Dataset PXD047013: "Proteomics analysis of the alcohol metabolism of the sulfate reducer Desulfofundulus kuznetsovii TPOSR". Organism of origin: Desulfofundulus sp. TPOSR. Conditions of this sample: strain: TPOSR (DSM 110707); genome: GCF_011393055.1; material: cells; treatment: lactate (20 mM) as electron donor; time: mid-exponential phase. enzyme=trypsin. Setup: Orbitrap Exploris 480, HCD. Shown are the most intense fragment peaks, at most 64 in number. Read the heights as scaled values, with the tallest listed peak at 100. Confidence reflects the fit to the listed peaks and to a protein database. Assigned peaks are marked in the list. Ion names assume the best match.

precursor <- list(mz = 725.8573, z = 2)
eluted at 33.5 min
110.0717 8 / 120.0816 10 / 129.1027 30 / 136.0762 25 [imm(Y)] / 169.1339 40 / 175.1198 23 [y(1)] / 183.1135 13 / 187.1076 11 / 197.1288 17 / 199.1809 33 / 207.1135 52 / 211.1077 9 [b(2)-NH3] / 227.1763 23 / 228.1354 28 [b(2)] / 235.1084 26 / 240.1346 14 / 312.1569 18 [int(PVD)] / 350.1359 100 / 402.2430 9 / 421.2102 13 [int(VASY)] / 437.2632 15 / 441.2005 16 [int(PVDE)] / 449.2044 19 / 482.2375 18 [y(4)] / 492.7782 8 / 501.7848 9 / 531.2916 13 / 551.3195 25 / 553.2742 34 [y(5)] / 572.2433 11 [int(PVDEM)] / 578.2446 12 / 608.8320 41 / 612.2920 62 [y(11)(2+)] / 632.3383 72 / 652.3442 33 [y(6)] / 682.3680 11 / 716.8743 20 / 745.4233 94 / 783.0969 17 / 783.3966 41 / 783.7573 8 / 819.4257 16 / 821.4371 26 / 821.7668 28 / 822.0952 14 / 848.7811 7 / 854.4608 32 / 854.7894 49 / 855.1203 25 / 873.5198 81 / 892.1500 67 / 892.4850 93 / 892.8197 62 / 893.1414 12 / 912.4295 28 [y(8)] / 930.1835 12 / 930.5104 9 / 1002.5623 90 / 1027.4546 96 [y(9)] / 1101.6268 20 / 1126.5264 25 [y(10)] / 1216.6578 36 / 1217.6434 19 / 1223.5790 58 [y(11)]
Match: LNPVDEMVASYGR
Estimated confidence: very strong, 99%
Modified residues: none
Monoisotopic mass: 1449.6922 Da
Backbone bonds with an ion: 8 of 12
Protein match: Adenine-specific DNA methylase, contains a Zn-ribbon domain (SAMN02745219_00716, A0A1M6CPJ4)
Protein positions: 854-866